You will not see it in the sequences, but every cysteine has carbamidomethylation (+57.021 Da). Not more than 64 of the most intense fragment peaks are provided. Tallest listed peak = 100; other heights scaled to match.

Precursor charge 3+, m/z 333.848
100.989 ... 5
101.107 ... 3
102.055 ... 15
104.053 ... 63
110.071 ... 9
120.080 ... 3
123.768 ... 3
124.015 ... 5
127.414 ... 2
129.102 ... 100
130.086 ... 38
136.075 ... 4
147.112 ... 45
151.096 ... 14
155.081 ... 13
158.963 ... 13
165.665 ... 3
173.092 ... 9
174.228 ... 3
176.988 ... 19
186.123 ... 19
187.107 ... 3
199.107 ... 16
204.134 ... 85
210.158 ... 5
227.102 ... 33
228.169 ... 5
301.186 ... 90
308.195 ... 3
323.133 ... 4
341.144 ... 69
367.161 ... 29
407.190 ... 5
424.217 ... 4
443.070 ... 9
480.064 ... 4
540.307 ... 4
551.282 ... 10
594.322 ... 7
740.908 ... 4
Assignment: KVPENMPGK (0.95)
Modifications: none
Molecular formula: C43H74N12O13S
Calculated monoisotopic mass: 998.5219 Da
Share of listed intensity explained: 81%
Bonds covered: 4 of 8
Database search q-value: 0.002
Protein match: Lysine--tRNA ligase (lysS, A0AA87TFK7)
Location: 82-90
Labelled peaks: 147.112: y1; 204.134: y2; 301.186: y3; 151.096: y3++; 228.169: b2; 129.102: y1-H2O; 130.086: y1-NH3; 186.123: y2-H2O; 187.107: y2-NH3; 210.158: b2-H2O; 308.195: b3-NH3; 551.282: b5-NH3; 101.107: a1; 155.081: PG internal; 199.107: PE-CO internal; 227.102: PE internal; 323.133: PEN-H2O internal; 341.144: PEN internal; 102.055: immonium E; 104.053: immonium M

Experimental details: The sample: material: cell pellet. Protease used: trypsin. Source instrument: Q Exactive.